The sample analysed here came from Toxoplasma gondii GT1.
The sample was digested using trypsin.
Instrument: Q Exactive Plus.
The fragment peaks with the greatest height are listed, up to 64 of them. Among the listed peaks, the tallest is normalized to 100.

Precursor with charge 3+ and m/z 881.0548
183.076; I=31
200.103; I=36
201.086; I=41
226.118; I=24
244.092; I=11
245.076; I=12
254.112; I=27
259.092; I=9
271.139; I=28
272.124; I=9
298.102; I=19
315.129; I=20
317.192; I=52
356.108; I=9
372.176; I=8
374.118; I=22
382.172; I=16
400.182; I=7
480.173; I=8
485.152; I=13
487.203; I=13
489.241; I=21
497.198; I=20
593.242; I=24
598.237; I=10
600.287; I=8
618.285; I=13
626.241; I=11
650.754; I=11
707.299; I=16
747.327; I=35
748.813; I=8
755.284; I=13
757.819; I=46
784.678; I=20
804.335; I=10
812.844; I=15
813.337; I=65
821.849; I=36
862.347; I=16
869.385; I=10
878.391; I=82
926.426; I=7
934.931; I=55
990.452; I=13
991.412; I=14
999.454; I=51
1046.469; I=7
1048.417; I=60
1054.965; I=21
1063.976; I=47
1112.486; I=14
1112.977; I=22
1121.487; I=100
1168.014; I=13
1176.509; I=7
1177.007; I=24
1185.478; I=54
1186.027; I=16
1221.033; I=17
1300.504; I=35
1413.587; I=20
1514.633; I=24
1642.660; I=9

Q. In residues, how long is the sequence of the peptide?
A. The peptide is 24 residues long.

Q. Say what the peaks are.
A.
317.192 → y3 +AAR
489.241 → y5 +GD
618.285 → y6 +E
747.327 → y7 +E
862.347 → y8 +D
1048.417 → y10 +GE
1185.478 → y11 +H
593.242 → y11^2
1300.504 → y12 +D
650.754 → y12^2
1413.587 → y13 +L
707.299 → y13^2
1514.633 → y14 +T
757.819 → y14^2
821.849 → y15^2 +Q
878.391 → y16^2 +L
934.931 → y17^2 +L
1063.976 → y19^2 +EE
1121.487 → y20^2 +D
1221.033 → y22^2 +AQ
201.086 → b2 +EA
272.124 → b3 +A
400.182 → b4 +Q
999.454 → b9
748.813 → y14-18^2
812.844 → y15-18^2
813.337 → y15-17^2
869.385 → y16-18^2
926.426 → y17-17^2
990.452 → y18-18^2
1054.965 → y19-18^2
1112.486 → y20-18^2
1112.977 → y20-17^2
1176.509 → y21-18^2
1177.007 → y21-17^2
183.076 → b2-18
254.112 → b3-18
382.172 → b4-18
497.198 → b5-18
626.241 → b6-18
755.284 → b7-18
200.103 → internal-AQ
244.092 → internal-QD
245.076 → internal-DE
259.092 → internal-EE
271.139 → internal-AAQ
315.129 → internal-AQD
356.108 → internal-DEE-18
372.176 → internal-EEL
374.118 → internal-DEE
487.203 → internal-DEEL

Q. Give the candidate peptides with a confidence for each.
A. EAAQDEELLQTLDHGEDEEGDAAR [99%]

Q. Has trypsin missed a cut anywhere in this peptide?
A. Zero missed sites.